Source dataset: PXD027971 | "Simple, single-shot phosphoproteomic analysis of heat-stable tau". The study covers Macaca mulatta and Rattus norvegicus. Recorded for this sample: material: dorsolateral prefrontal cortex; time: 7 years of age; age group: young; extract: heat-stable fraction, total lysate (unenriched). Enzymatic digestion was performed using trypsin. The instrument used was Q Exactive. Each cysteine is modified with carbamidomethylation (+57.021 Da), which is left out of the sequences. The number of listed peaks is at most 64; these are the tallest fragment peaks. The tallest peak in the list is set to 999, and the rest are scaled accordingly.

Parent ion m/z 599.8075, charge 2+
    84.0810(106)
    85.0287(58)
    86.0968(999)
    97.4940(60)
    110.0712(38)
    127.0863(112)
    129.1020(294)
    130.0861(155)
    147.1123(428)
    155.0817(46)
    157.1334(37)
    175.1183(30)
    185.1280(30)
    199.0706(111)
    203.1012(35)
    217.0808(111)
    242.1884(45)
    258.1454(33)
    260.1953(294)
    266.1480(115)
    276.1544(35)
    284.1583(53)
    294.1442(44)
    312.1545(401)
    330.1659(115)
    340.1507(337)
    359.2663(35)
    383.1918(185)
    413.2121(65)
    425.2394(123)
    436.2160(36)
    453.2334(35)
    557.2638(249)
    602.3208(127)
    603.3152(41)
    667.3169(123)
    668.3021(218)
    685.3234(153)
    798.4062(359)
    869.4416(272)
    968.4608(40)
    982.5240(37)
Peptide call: ESLALQGSHEK
P(correct): 99%
PTMs: none
Error: +1.2 ppm
Explained intensity: 73%
Cleavages seen: 8 of 10
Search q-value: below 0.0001
Identified fragments:
* 86.0968 = L/I immonium
* 147.1123 = y1
* 312.1545 = b3-H2O
* 798.4062 = y7
* 129.1020 = y1-H2O
* 869.4416 = y8
* 557.2638 = y5
* 668.3021 = y6-NH3
* 383.1918 = b4-H2O
* 130.0861 = y1-NH3
* 685.3234 = y6
* 667.3169 = y6-H2O
* 330.1659 = b3
* 199.0706 = b2-H2O
* 217.0808 = b2
* 84.0810 = K-NH3 immonium
* 413.2121 = y3
* 110.0712 = H immonium
* 157.1334 = internal LA-CO
* 982.5240 = y9
* 276.1544 = y2
* 258.1454 = y2-H2O
* 185.1280 = internal LA